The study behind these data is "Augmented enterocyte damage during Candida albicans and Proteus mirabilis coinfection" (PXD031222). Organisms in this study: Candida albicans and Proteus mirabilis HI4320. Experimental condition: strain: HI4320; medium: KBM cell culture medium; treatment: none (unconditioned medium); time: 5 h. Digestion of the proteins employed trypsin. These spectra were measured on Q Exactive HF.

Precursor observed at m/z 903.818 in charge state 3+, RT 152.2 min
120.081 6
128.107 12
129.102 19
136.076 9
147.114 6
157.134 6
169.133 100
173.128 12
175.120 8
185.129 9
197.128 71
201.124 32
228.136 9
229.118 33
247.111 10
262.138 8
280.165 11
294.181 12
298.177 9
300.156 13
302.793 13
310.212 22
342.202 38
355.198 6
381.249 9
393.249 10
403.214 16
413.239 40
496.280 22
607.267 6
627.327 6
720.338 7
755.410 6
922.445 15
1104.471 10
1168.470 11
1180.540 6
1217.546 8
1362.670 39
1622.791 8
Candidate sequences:
1. VTPVPVPVLADMKPETLYVQEPMR (90%)
PTMs: none
Formula: C123H201N29O35S2
Calculated monoisotopic mass: 2708.4281 Da
Species: Proteus mirabilis
Precursor neutral mass: 2708.432 Da
Residues the ladder does not order: V1-T2, V4-K13, P14-L17, Y18-E21, P22-M23
Ions assigned: 136.076 is immonium Y | 173.128 is a2 | 175.120 is y1 | 201.124 is b2 | 280.165 is b3-18 | 294.181 is internal-PVP | 298.177 is b3 | 300.156 is internal-LAD | 310.212 is internal-PVL | 355.198 is internal-KPE | 381.249 is internal-PVLA | 393.249 is internal-PVPV | 403.214 is y3 | 496.280 is internal-PVLAD | 922.445 is y7 | 1362.670 is y11
Likely also present: DIIAILGM(+15.99)DELSEEDK, 2+, precursor 903.94. Ions: 147.114 is y1 | 229.118 is b2 | 262.138 is y2 | 342.202 is b3 | 413.239 is b4 | 720.338 is y6 | 1168.470 is y10